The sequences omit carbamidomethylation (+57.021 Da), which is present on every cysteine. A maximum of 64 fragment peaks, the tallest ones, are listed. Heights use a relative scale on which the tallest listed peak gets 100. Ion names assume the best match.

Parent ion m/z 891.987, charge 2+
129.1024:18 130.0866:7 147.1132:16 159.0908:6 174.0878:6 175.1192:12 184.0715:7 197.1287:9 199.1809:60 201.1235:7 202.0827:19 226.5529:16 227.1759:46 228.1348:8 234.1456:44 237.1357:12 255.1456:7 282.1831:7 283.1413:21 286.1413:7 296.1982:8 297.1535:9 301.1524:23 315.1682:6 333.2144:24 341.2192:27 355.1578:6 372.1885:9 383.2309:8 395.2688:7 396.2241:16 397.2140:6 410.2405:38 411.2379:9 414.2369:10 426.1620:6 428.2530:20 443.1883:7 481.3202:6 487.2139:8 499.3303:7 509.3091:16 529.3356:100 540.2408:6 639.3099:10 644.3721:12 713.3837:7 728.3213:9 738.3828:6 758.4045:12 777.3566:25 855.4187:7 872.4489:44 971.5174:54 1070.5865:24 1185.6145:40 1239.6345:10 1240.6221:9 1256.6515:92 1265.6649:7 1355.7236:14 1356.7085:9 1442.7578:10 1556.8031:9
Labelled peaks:
y1 +K 147.11
y2 +S 234.15
y3 +V 333.21
y5 +PV 529.34
y7 +ND 758.40
y8 +N 872.45
y9 +V 971.52
y10 +V 1070.59
y11 +D 1185.61
y12 +A 1256.65
y13 +V 1355.72
y14 +S 1442.76
y15 +N 1556.80
b2 +LI 227.18
b3 +N 341.22
b4 +S 428.25
b7 +VAD 713.38
y1-H2O 129.10
y1-NH3 130.09
y8-NH3 855.42
y12-NH3 1239.63
b4-H2O 410.24
b5-H2O 509.31
a2 199.18
internal-NS-CO 174.09
internal-NS-H2O 184.07
internal-PV 197.13
internal-NS 202.08
internal-IN 228.13
internal-NSV-H2O 283.14
internal-VAD 286.14
internal-PVV 296.20
internal-NSV 301.15
internal-INS 315.17
internal-NSVA 372.19
internal-PVVS 383.23
internal-INSV 414.24
internal-VNND 443.19
ID: LINSVADVVNNDPVVSK (prob. 99%)
Chemical formula: C77H131N21O27; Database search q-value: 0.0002; From protein: Alpha-1,4 glucan phosphorylase (Ferpe_1806, H9UEB6); Position in protein: 610-626; Taxon: Fervidobacterium pennivorans; Observed mass: 1781.959 Da; Order not fixed by the main ion series: N11-D12, P13-V14

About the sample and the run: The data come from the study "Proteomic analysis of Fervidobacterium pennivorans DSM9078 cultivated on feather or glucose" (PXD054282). Taxonomy: Fervidobacterium pennivorans DSM 9078. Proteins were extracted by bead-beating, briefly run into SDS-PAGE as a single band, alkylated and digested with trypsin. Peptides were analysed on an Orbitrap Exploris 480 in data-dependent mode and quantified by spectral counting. Conditions of this sample: strain: DSM 9078; genome: CP003260. The proteins underwent trypsin digestion. Spectra from Orbitrap Exploris 480.